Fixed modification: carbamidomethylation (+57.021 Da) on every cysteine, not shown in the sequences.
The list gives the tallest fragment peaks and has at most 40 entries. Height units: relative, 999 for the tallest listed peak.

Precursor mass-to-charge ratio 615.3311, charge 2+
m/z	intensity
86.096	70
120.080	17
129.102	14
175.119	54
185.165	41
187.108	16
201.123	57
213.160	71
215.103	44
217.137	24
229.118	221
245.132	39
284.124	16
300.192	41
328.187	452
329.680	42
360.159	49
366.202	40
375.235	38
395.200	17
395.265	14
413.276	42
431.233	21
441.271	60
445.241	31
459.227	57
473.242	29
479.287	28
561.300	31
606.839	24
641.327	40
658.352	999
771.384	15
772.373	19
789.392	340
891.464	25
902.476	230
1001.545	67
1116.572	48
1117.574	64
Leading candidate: IDVLMPGETVR
Conf.: 0.99
PTMs: none
Elemental formula: C53H92N14O17S
Calculated monoisotopic mass: 1228.6486 Da
Mass error: -0.7 ppm
Cleavages seen: 8 of 10
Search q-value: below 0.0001
Explained peaks:
* 86.10 = imm(L/I)
* 175.12 = y1
* 185.17 = int(VL-28)
* 187.11 = int(DV-28)
* 201.12 = a2
* 213.16 = int(VL)
* 215.10 = int(DV)
* 217.14 = int(LM-28)
* 229.12 = b2
* 245.13 = int(LM)
* 284.12 = int(PGE)
* 300.19 = a3
* 328.19 = b3
* 329.68 = y6^2+
* 375.24 = y3
* 395.20 = y7^2+
* 413.28 = a4
* 441.27 = b4
* 459.23 = int(DVLM)
* 561.30 = y5
* 641.33 = y6-17
* 658.35 = y6
* 771.38 = y7-18
* 772.37 = y7-17
* 789.39 = y7
* 902.48 = y8
* 1001.55 = y9
* 1116.57 = y10
* 1117.57 = y10 isotope

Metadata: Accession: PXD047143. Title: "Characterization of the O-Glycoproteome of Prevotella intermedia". Origin (species): Prevotella intermedia ATCC 25611 = DSM 20706. The protease used was trypsin. Acquired on Orbitrap Fusion Lumos.